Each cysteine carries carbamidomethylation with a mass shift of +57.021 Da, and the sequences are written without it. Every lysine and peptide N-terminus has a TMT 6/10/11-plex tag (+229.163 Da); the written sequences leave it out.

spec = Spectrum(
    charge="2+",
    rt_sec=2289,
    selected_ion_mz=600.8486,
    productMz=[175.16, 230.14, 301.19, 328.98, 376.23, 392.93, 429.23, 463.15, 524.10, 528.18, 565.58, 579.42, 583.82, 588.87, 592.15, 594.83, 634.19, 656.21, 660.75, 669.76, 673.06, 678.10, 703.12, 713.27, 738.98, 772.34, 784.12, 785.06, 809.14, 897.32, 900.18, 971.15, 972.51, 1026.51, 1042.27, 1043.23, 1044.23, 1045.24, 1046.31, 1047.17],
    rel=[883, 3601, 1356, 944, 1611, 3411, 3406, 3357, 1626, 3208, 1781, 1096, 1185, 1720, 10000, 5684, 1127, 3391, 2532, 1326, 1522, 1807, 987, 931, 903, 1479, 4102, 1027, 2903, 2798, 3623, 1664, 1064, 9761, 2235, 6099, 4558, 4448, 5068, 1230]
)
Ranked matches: {"AQVQQLER": "near certain"}
Modifications: only the fixed ones
Molecular formula: C48[13C]4H90N15[15N]O16
Calculated monoisotopic mass: 1199.6825 Da
Matched intensity: 33%
Bond coverage: 7 of 7
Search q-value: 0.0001
Protein: Golgin subfamily A member 4 (Golga4, Q91VW5)
Position in protein: 881-888
Organism: Mus musculus
Neutral mass: 1199.683 Da
Order not fixed by the main ion series: none
Assigned peaks:
| m/z | ion |
|---|---|
| 1026.51 | b7 |
| 784.12 | b5 |
| 900.18 | y7 |
| 429.23 | b2 |
| 656.21 | b4 |
| 528.18 | b3 |
| 897.32 | b6 |
| 673.06 | y5 |
| 772.34 | y6 |
| 301.19 | b1 |
| 785.06 | b5 13C |
| 175.16 | y1 |

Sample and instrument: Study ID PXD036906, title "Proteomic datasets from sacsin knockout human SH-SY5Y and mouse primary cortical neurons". The sample was prepared from Mus musculus. The peptides result from digestion with trypsin. Fragmented using CID. Low-resolution MS/MS; allow 0.5 m/z on fragment masses.